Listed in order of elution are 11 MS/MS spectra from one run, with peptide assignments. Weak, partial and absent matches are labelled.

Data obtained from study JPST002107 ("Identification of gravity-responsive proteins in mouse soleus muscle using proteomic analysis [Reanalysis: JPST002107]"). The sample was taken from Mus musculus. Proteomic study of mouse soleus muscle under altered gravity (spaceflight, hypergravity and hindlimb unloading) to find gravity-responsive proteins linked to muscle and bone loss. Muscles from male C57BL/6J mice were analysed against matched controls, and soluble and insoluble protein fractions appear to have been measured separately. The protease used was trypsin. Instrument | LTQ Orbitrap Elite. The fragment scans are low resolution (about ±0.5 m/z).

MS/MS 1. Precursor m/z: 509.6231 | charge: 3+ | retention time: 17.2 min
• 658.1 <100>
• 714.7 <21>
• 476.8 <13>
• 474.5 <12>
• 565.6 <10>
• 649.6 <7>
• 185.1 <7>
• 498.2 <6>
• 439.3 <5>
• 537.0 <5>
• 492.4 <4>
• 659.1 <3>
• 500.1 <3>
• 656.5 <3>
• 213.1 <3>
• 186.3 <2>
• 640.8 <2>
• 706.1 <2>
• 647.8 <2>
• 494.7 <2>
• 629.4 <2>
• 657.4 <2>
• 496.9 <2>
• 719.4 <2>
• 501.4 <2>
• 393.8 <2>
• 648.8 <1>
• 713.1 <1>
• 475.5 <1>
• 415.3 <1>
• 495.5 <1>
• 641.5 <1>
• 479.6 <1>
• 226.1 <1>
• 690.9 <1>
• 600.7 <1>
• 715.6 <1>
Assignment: VLGKPK[+57.0215]QEELNSK
Reliability: 35%
Could also be: VLGK[+57.0215]PKQEELNSK (30%)
Measured neutral mass: 1525.847 Da
What each peak is (top candidate): y9^2+ 565.6; y11^2+ 658.1; y12^2+ 714.7; y12^3+ 476.8; b2 213.1; a2 185.1

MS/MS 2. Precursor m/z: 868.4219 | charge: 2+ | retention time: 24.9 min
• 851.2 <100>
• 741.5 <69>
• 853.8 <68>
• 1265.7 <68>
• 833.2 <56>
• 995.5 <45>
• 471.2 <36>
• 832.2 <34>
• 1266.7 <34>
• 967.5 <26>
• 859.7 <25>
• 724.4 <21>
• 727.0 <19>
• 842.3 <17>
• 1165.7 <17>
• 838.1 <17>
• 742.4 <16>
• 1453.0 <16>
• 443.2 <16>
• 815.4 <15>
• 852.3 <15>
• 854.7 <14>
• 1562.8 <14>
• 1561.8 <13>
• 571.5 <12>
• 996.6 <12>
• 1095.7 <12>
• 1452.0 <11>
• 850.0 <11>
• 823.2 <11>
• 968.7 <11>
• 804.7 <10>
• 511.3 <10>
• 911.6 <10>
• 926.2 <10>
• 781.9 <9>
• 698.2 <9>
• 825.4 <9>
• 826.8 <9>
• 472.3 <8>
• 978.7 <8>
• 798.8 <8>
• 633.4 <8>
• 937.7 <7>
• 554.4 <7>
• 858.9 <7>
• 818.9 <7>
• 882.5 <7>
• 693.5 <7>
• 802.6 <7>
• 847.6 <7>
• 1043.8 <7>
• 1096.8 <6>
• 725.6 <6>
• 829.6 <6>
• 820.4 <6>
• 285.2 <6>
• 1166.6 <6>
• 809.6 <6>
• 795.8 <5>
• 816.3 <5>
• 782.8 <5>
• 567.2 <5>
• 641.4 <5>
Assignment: GARGEP[+15.9949]GPSGLP[+15.9949]GPP[+15.9949]GER
Reliability: 70%
Could also be: none found
Measured neutral mass: 1734.829 Da
What each peak is: y5 571.5; y7 741.5; y9 911.6; y11 1095.7; y13 1265.7; y13^2+ 633.4; y14^2+ 698.2; y16^2+ 804.7; b3 285.2; b5 471.2; b7 641.4; b9 825.4; b10 882.5; b11 995.5; b13 1165.7; b17 1561.8; y5-NH3 554.4; y7-NH3 724.4; parent-H2O^2+ 859.7; b5 13C 472.3; y7 13C 742.4; b11 13C 996.6; y11 13C 1096.8; b13 13C 1166.6; y13 13C 1266.7; b17 13C 1562.8

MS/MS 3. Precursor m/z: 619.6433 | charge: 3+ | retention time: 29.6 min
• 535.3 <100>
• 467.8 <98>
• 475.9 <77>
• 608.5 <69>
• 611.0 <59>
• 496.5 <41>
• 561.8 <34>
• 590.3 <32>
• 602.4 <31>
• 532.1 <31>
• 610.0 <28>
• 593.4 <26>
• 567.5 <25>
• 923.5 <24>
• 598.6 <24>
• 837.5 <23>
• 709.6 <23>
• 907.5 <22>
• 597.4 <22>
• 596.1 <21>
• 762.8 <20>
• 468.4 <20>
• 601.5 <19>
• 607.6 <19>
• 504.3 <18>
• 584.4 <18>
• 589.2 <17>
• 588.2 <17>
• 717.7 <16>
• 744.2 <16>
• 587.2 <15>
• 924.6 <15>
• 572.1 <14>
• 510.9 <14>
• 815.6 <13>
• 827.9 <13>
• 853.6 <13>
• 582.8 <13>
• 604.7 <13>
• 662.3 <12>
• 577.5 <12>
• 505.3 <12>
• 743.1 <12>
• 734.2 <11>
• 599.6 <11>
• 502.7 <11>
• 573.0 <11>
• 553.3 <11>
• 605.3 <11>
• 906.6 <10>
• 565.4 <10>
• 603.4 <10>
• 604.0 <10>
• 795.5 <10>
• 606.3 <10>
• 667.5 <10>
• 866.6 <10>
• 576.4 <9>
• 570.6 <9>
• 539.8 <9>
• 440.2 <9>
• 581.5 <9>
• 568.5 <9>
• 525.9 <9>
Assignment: VGP[+15.9949]P[+15.9949]GPSGNAGPP[+15.9949]GPP[+15.9949]GPVGK
Reliability: 20%
Could also be: VGPP[+15.9949]GP[+15.9949]SGNAGPP[+15.9949]GPP[+15.9949]GPVGK (10%)
Measured neutral mass: 1855.908 Da
What each peak is (top candidate): y7 667.5; y9 837.5; y10^2+ 467.8; y11^2+ 496.5; y12^2+ 532.1; y16^2+ 709.6; b5 440.2; b9 795.5; b11 923.5; b12^2+ 510.9; b13^2+ 567.5; b14^2+ 596.1; b11 13C 924.6

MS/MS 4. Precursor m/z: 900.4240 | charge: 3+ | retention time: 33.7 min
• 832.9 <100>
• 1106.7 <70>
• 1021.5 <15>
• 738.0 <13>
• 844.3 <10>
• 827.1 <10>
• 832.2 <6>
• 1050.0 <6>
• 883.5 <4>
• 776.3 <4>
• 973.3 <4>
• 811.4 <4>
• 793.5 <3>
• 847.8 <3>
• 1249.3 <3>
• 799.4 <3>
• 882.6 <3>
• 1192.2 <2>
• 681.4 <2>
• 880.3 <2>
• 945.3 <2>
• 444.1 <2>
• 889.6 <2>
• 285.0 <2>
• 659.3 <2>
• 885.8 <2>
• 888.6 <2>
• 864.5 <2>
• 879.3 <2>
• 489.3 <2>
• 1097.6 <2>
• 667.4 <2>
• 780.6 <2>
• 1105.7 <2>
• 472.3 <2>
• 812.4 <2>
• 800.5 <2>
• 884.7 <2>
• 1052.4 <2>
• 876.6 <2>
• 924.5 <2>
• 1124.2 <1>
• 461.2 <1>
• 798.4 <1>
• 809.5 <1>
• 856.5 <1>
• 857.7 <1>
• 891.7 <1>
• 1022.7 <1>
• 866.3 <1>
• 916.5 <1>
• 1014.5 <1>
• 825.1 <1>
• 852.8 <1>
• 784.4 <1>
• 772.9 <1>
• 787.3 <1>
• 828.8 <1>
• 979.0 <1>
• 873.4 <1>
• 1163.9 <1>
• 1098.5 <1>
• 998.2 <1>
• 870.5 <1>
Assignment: GFP[+15.9949]GNP[+15.9949]GPP[+15.9949]GSP[+15.9949]GAAGHQGAIGSP[+15.9949]GPAGPR
Reliability: 30%
Could also be: none found
Measured neutral mass: 2698.250 Da
What each peak is: y9 811.4; y23^2+ 1021.5; y25^3+ 738.0; y28^3+ 832.9; b7 659.3; b20^2+ 888.6; b22^2+ 973.3; y9-H2O 793.5; y9 13C 812.4

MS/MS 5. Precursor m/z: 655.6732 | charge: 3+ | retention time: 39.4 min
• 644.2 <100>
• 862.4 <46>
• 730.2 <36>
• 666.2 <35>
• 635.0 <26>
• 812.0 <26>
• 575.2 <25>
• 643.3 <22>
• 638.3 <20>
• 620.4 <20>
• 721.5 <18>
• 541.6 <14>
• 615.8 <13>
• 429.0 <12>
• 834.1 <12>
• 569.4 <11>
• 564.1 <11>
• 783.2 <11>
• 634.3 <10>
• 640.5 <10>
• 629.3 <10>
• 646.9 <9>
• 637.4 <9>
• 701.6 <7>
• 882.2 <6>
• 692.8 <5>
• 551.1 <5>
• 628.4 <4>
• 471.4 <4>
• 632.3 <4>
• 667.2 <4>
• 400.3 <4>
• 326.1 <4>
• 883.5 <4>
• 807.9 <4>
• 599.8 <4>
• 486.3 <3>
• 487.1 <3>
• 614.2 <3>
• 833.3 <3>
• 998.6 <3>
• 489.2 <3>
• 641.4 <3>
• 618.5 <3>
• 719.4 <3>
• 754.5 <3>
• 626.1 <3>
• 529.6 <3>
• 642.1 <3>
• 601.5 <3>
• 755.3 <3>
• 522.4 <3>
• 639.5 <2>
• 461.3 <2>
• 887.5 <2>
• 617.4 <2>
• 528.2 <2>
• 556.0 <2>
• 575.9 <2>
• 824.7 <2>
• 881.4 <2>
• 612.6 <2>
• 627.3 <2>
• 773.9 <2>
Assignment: ELTYQTEED[+57.0215]RKNILR
Reliability: 35%
Could also be: ELTYQTEEDRK[+57.0215]NILR (15%); ELTYQTE[+57.0215]EDRKNILR (10%); ELTYQTE[+57.0215]EDRKNLLR (10%)
Measured neutral mass: 1963.998 Da
What each peak is (top candidate): y5 643.3; y7^2+ 486.3; y9^2+ 615.8; y10^2+ 666.2; y11^2+ 730.2; y13^2+ 862.4; b12^2+ 783.2; b3-H2O 326.1

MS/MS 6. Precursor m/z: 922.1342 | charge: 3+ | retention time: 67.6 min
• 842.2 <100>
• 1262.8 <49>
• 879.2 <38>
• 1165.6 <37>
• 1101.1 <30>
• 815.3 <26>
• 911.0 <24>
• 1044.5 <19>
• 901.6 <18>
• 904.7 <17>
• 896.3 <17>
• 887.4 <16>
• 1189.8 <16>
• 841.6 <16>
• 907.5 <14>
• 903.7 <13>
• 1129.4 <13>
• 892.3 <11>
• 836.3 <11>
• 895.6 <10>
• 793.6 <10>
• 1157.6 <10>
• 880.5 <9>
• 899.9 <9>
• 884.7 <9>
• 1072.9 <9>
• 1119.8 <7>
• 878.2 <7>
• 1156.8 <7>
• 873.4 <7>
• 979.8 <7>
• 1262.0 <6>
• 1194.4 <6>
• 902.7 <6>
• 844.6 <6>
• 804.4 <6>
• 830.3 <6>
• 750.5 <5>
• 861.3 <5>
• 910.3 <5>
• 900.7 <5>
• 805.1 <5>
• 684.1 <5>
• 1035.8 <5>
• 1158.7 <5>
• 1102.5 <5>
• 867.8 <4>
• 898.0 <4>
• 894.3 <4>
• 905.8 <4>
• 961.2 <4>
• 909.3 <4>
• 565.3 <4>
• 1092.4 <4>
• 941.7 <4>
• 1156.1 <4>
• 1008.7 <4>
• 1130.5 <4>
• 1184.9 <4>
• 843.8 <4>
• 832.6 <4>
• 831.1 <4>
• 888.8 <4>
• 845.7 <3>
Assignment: IQHELE[+57.0215]EAEERADIAESQVNKLR
Reliability: 10%
Could also be: IQH[+57.0215]ELEEAEERADIAESQVNKLR (5%); LQH[+57.0215]ELEEAEERADIAESQVNKLR (5%); [+57.0215]-IQHELEEAEERADIAESQVNKLR (5%)
Measured neutral mass: 2763.381 Da
What each peak is (top candidate): y7 844.6; y9 1044.5; y10 1157.6; y13^2+ 750.5; y14^2+ 815.3; y15^2+ 879.2; y18^2+ 1072.9; y19^2+ 1129.4; y21^3+ 842.2; y22^3+ 884.7; b13^2+ 804.4; b15^2+ 896.3; b15-H2O^2+ 887.4; y7 13C 845.7; y10 13C 1158.7

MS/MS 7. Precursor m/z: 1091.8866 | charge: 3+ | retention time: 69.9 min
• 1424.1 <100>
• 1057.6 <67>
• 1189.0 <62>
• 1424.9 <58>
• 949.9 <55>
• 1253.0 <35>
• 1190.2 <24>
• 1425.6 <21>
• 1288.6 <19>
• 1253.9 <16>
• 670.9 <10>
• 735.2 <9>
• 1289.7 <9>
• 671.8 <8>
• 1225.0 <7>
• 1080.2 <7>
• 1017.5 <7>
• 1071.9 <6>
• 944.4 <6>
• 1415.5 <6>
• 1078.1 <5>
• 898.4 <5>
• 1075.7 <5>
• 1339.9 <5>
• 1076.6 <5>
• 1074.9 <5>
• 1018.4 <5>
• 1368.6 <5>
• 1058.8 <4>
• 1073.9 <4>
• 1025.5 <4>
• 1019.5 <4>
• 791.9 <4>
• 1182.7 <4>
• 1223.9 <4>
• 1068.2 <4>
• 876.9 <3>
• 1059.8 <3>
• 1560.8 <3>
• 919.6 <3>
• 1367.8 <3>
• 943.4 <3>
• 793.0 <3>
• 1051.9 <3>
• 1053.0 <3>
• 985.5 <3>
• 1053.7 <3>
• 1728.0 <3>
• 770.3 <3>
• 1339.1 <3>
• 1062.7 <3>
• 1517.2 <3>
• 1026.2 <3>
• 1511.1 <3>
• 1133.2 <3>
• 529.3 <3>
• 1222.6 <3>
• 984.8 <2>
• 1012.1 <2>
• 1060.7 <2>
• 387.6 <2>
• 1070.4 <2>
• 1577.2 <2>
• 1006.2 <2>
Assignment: GPSGEP[+15.9949]GTAGAP[+15.9949]GTAGPQGLLGAP[+15.9949]GILGLP[+15.9949]GSRGER
Reliability: 35%
Could also be: none found
Measured neutral mass: 3272.638 Da
What each peak is: y10 1057.6; y10^2+ 529.3; y13^2+ 670.9; y15^2+ 735.2; y21^2+ 1017.5; y25^2+ 1189.0; y27^2+ 1253.0; y28^2+ 1288.6; y31^2+ 1424.1; y31^3+ 949.9; b9 770.3; b11 898.4; b15-H2O 1222.6; y10 13C 1058.8

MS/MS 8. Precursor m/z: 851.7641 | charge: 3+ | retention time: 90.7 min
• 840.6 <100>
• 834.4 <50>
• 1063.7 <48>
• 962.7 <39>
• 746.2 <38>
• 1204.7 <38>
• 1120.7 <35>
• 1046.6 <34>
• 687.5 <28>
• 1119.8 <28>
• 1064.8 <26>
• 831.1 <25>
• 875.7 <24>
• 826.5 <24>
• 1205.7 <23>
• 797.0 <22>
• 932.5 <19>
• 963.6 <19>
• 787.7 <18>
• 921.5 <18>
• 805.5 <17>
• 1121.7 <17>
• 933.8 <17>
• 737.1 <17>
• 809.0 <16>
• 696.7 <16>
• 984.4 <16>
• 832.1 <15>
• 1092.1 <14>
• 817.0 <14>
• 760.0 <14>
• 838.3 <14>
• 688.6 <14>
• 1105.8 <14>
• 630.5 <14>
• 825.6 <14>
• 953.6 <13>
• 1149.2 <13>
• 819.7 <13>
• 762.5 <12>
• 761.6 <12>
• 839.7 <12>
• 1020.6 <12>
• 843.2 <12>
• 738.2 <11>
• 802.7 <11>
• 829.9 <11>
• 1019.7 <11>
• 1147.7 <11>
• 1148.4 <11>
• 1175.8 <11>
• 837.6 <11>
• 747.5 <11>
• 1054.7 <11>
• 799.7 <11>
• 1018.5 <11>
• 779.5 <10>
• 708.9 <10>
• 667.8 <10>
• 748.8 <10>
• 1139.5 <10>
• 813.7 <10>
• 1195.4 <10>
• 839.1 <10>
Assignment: unidentified
Measured neutral mass: 2552.270 Da

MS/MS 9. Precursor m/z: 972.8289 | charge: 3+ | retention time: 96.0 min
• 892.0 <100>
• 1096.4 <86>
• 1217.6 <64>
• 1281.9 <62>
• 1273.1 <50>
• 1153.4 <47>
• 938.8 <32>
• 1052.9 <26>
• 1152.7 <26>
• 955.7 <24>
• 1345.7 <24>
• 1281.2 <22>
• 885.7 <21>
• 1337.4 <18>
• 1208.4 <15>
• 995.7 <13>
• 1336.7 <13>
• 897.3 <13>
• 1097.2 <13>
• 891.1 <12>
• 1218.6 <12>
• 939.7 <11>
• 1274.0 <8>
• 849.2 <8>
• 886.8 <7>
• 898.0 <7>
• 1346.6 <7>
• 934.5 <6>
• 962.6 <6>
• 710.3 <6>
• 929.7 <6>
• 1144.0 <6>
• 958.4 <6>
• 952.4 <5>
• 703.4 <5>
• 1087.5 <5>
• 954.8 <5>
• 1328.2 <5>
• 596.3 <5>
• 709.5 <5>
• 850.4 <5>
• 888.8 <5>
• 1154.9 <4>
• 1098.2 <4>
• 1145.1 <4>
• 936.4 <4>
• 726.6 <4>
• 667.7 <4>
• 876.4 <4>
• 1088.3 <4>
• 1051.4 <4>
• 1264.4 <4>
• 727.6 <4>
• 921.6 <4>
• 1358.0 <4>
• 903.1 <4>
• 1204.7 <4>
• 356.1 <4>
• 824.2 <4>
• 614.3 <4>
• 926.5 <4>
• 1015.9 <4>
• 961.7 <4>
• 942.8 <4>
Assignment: NLQQEISDLTEQIAEGGKH[+57.0215]IHELEK
Reliability: 10%
Could also be: NLQQEISDLTEQIAEGGKHIH[+57.0215]ELEK (10%); NLQQEISDLTEQIAEGGKHIHE[+57.0215]LEK (5%)
Measured neutral mass: 2915.465 Da
What each peak is (top candidate): y7 962.6; y10 1204.7; y16^2+ 938.8; y18^2+ 1052.9; y19^2+ 1096.4; y20^2+ 1152.7; y21^2+ 1217.6; y22^2+ 1281.2; y23^2+ 1345.7; y23^3+ 897.3; b3 356.1; b16^2+ 885.7; y21-H2O^2+ 1208.4; b5-NH3 596.3

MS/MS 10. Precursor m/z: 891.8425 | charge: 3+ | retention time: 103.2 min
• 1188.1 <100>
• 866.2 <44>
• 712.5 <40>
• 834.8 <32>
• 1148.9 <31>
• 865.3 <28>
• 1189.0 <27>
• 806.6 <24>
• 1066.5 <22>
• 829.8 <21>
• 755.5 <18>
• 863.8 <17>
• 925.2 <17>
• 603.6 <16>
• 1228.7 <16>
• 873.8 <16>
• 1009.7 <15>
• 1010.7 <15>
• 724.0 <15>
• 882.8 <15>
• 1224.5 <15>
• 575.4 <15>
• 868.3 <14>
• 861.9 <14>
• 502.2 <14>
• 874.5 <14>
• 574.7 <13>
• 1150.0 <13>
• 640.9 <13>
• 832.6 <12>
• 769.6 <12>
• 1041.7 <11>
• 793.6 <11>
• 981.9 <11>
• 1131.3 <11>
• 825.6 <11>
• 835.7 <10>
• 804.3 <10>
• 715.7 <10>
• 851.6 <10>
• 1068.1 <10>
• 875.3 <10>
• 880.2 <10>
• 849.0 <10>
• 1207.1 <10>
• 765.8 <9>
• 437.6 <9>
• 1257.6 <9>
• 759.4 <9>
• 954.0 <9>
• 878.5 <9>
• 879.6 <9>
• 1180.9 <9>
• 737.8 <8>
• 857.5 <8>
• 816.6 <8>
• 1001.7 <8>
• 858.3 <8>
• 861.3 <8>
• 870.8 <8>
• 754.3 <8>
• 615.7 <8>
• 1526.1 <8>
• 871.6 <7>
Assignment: [+57.0215]-AVPPEEIPPAVAPSIPLLLPLPEEK
Reliability: 30%
Could also be: none found
Measured neutral mass: 2672.506 Da
What each peak is: y4 502.2; y6 712.5; y7 825.6; y10 1148.9; y14^2+ 759.4; b7 793.6; b12 1228.7; b15 1526.1; b18^2+ 925.2; b19^2+ 981.9; b15-H2O^2+ 754.3; y10 13C 1150.0

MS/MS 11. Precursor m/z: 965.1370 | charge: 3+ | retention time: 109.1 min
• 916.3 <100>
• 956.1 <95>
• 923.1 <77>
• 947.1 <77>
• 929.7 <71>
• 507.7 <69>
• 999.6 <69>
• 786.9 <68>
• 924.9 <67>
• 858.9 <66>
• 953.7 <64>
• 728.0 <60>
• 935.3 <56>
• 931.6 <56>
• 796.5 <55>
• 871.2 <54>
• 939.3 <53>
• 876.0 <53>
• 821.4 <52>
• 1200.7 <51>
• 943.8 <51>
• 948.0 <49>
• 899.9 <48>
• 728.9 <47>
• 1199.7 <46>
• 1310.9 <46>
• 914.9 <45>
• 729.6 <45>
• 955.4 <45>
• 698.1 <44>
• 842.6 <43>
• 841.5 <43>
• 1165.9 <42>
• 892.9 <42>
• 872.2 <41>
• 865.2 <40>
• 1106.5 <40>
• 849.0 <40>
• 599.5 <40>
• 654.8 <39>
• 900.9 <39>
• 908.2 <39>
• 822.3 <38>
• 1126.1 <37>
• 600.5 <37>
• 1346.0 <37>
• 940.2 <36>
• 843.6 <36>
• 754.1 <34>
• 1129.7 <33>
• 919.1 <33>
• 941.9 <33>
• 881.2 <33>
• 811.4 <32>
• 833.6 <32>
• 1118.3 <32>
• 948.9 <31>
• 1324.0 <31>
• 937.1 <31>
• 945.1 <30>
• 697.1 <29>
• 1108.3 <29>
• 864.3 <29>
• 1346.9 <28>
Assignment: Q[-17.0265]LEAEKLELQSALEEAEASLEHEEGK
Reliability: 25%
Could also be: QLEAEKLELQ[-17.0265]SALEEAEASLEHEEGK (10%)
Measured neutral mass: 2892.389 Da
What each peak is (top candidate): y5 599.5; y7 841.5; y9 999.6; y11 1199.7; y13^2+ 729.6; y15^2+ 821.4; y16^2+ 865.2; y20^2+ 1106.5; b10 1165.9; b24^2+ 1346.0